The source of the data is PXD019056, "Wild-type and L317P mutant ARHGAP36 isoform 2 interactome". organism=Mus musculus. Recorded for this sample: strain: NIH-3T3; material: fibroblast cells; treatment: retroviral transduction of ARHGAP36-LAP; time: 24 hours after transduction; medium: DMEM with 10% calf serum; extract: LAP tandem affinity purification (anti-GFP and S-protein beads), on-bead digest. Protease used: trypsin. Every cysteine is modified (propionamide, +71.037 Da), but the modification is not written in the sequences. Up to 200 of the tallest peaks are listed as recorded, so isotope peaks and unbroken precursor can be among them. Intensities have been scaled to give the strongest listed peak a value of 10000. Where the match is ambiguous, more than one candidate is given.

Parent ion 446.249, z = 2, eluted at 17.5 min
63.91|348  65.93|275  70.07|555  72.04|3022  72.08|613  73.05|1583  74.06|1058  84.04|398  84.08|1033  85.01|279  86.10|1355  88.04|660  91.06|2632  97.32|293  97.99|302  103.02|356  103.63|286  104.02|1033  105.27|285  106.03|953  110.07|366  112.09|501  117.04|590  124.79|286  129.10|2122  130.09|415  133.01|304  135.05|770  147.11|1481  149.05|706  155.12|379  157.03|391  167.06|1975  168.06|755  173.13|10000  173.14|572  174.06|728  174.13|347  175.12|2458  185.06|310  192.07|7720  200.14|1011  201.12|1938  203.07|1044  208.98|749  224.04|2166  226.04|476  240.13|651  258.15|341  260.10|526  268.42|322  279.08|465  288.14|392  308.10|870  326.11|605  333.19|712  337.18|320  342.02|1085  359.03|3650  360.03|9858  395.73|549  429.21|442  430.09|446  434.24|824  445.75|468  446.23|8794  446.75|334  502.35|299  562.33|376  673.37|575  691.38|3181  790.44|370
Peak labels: 147.11 y1 +K | 333.19 y2 +W | 434.24 y3 +T | 562.33 y4 +K | 691.38 y5 +E | 790.44 y6 +V | 395.73 y6++ | 201.12 b2 +TV | 129.10 y1-H2O | 130.09 y1-NH3 | 673.37 y5-H2O | 337.18 y5-H2O++ | 74.06 a1 | 173.13 a2 | 72.08 immonium V | 84.04 immonium E-H2O | 84.08 immonium K-NH3 | 174.13 a2 isotope
Proposed sequence: TVEKTWK
Confidence in the match: 99%
Formula: C41H66N10O12; Share of listed intensity explained: 28%; Bonds covered: 6 of 6; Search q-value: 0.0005; Neutral mass: 890.483 Da